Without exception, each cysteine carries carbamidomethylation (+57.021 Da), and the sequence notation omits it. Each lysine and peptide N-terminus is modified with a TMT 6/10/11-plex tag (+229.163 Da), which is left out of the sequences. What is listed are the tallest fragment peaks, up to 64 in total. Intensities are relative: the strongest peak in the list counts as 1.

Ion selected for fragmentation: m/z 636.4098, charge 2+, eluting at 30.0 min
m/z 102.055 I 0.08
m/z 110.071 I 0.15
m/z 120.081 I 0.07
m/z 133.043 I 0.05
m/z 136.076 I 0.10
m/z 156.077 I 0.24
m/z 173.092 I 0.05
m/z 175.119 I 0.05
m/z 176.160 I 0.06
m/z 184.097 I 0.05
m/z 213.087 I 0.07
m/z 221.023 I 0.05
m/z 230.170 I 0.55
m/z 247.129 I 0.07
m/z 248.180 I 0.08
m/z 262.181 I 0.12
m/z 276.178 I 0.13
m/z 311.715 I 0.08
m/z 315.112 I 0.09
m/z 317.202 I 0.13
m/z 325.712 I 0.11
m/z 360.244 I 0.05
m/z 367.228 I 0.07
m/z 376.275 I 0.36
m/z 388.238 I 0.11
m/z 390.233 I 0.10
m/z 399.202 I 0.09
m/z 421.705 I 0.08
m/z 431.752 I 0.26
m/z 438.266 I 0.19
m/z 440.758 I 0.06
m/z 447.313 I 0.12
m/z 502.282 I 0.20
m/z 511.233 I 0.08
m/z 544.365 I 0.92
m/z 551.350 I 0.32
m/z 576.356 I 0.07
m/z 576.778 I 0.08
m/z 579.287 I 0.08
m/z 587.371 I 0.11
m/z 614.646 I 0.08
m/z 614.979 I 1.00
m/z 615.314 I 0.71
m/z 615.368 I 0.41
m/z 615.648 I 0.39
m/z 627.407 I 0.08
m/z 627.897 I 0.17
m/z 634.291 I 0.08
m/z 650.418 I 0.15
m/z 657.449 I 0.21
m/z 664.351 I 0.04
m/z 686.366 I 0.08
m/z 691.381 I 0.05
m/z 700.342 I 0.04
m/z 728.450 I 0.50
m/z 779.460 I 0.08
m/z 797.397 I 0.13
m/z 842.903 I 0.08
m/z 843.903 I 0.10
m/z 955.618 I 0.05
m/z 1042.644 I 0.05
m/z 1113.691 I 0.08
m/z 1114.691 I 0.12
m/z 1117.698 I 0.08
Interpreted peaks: 376.28 y1, 447.31 y2, 544.37 y3, 657.45 y4, 955.62 y7, 317.20 b1, 388.24 b2, 502.28 b3, 615.37 b4, 728.45 b5, 360.24 a2, 587.37 a4, 627.41 parent-H2O^2, 627.90 parent-NH3^2, 230.17 whole tag
Matches:
#1 SANIIPAK (99%)
Formula: C52[13C]8H104N12[15N]2O15 | Monoisotopic mass: 1270.8015 Da | Mass error: +2.8 ppm | Intensity explained: 38% | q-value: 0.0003

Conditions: Species of origin: Oceanidesulfovibrio marinus. Sample details: run type: fraction series; strain: CS1; material: cells. Digestion protease: trypsin. Fragment spectra were generated by HCD and measured on Q Exactive Plus.